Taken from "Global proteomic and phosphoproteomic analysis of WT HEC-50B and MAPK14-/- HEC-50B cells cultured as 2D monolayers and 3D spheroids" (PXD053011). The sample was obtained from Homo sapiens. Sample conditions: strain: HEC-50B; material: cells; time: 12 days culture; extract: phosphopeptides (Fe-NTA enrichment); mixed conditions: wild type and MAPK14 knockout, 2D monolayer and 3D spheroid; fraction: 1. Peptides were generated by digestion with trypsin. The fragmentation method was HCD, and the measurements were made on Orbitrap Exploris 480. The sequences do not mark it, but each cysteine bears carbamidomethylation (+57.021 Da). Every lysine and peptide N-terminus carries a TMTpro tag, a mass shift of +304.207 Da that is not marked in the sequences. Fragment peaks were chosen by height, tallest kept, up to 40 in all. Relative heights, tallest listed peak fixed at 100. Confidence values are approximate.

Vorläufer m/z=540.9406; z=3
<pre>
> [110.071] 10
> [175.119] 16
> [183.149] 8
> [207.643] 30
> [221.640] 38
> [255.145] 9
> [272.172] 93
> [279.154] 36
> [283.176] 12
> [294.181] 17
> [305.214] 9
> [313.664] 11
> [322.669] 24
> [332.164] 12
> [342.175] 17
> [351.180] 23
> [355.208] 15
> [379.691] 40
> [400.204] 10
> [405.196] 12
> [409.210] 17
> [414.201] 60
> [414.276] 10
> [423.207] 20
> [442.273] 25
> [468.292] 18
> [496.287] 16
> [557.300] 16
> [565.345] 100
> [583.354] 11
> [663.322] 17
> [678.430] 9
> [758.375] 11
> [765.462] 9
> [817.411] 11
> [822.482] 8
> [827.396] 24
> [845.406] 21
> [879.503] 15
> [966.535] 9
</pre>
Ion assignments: 110.07 immonium H | 175.12 y1 | 221.64 b1^2+ | 255.15 y2-17 | 272.17 y2 | 279.15 b2^2+ | 283.18 y5-98^2+ | 305.21 tag ion | 313.66 b3-18^2+ | 322.67 b3^2+ | 332.16 y5^2+ | 342.18 b4-18^2+ | 351.18 b4^2+ | 355.21 y3-98 | 379.69 b5^2+ | 414.20 b6-18^2+ | 414.28 a1 | 423.21 b6^2+ | 442.27 b1 | 468.29 y4-98 | 557.30 b2 | 565.35 y5-98 | 663.32 y5 | 678.43 y6-98 | 758.38 b5 | 765.46 y7-98 | 817.41 a6 | 822.48 y8-98 | 827.40 b6-18 | 845.41 b6 | 879.50 y9-98 | 966.54 y10-98
Candidate sequences:
  HDSGGSLPLT[Phospho]PR [confident]
PTMs: phosphorylation on T10
Monoisotopic mass: 1619.7993 Da
Error: +0.4 ppm
Explained intensity: 86%
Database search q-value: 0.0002
Order not fixed by the main ion series: P8-T10